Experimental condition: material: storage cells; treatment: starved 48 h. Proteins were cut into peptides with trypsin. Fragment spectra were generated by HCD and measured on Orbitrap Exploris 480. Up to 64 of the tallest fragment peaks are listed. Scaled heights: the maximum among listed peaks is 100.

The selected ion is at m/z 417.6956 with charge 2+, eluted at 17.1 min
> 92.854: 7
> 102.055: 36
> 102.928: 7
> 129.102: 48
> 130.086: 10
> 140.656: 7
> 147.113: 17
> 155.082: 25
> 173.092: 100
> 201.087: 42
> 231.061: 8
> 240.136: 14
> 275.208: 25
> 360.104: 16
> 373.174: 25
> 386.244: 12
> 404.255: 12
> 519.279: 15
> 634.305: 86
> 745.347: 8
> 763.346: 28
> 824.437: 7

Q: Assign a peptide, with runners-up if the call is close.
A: AEDDEKK [0.99]

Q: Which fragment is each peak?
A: y1 at 147.11, y2 at 275.21, y3 at 404.26, y4 at 519.28, y5 at 634.31, y6 at 763.35, b2 at 201.09, y1-H2O at 129.10, y1-NH3 at 130.09, y3-H2O at 386.24, y6-H2O(2+) at 373.17, a2 at 173.09, internal DD at 231.06, internal EDD at 360.10, immonium E at 102.06

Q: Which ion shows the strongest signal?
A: The peak at m/z 173.092 is assigned to a2, which represents the first 2 residues (AE), charge 1+, minus CO.

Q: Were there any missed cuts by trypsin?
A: 1 (after K6).

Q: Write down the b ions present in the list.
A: b2.